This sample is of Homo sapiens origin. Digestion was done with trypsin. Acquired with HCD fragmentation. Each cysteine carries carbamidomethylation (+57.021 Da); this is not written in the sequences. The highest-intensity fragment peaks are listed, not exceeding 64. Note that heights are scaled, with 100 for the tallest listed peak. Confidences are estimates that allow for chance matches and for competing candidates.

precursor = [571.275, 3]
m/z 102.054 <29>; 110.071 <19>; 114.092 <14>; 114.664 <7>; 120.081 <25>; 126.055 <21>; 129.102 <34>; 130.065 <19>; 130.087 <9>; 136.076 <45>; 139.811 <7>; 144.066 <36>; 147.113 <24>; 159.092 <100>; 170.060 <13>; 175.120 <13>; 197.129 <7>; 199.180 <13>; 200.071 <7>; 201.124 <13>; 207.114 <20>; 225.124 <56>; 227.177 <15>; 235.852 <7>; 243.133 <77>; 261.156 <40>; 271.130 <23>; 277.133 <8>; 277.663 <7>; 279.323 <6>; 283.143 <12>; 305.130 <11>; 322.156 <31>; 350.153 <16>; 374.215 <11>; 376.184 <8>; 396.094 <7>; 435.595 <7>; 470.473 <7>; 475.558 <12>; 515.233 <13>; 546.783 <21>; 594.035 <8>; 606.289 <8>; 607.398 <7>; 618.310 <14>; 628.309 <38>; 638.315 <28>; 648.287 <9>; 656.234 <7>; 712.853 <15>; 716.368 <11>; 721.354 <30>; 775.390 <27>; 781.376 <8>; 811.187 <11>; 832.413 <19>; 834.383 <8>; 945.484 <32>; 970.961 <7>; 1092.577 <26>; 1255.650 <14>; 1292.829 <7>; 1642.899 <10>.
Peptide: [+42.0106]-EVWYFGLHYVDNK (99%)
Modified residues: acetylation on the N-terminus
Backbone bonds with an ion: 8 of 12
Protein match: Ezrin (EZR, P15311)
Species: Homo sapiens
Neutral mass: 1710.803 Da
Fragment assignments:
  147.113 y1
  261.156 y2
  376.184 y3
  638.315 y5
  945.484 y8
  546.783 y9^2+
  628.309 y10^2+
  721.354 y11^2+
  271.130 b2
  129.102 y1-H2O
  130.087 y1-NH3
  144.066 a1
  243.133 a2
  322.156 internal WY-CO
  350.153 internal WY
  102.054 Imm-E
  110.071 Imm-H
  120.081 Imm-F
  136.076 Imm-Y
  159.092 Imm-W